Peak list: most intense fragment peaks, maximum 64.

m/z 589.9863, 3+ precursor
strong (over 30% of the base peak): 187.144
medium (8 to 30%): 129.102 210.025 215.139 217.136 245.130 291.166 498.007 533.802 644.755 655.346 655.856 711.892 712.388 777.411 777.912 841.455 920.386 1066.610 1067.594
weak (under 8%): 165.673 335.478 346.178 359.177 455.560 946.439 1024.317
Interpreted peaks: 129.102 y1-H2O | 187.144 a2 | 215.139 b2 | 217.136 internal-IM-CO | 245.130 internal-IM | 291.166 y3 | 346.178 b3 | 359.177 internal-MIN | 533.802 y10++ | 655.346 y12++ | 711.892 y13++ | 712.388 y13++ isotope | 777.411 y14++ | 777.912 y14++ isotope | 841.455 y8 | 1066.610 y10
Possible peptides:
1. TIMINEPKTHQALSGK (0.90)
Modifications: none
Chemical formula: C76H130N22O24S
Bond coverage: 6 of 15
Precursor neutral mass: 1766.937 Da
Order not fixed by the main ion series: T1-I2, N5-E6, P7-K8, T9-L13, S14-K16

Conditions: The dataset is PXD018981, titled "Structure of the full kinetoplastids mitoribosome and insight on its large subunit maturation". Species listed for the study: Leishmania tarentolae and Trypanosoma cruzi cruzi. The protease used was trypsin. Run on Q Exactive.